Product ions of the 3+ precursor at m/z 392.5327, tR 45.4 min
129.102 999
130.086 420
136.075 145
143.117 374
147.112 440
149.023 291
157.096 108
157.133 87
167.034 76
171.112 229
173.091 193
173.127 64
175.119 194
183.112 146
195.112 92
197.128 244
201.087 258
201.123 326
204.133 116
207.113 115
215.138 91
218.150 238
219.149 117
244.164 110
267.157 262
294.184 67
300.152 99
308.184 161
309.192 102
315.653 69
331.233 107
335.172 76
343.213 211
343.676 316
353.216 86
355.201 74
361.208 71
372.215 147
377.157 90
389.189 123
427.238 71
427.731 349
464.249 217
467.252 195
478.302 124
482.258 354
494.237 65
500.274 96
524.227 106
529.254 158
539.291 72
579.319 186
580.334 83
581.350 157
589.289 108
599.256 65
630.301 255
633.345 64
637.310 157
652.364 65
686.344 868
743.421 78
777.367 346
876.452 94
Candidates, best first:
- VAEVFTGHMGK - 99%
Modifications: none; Theoretical neutral mass: 1174.5805 Da; Precursor error: -3.6 ppm; Share of listed intensity explained: 39%; Backbone bonds with an ion: 8 of 10; Observed mass: 1174.576 Da; Cleavage: one end was not made by the enzyme
Fragment annotation:
  129.102 y1-H2O
  130.086 y1-NH3
  143.117 a2
  147.112 y1
  171.112 b2
  204.133 y2
  300.152 b3
  315.653 y6++
  335.172 y3
  389.189 y7++
  494.237 y9-H2O++
  529.254 y5
  630.301 y6
  686.344 b7-H2O
  777.367 y7

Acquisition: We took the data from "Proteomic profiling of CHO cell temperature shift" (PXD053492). Sample species: Cricetulus griseus. The peptides result from digestion with trypsin. The measurements used Orbitrap Eclipse as the mass spectrometer and HCD for fragmentation.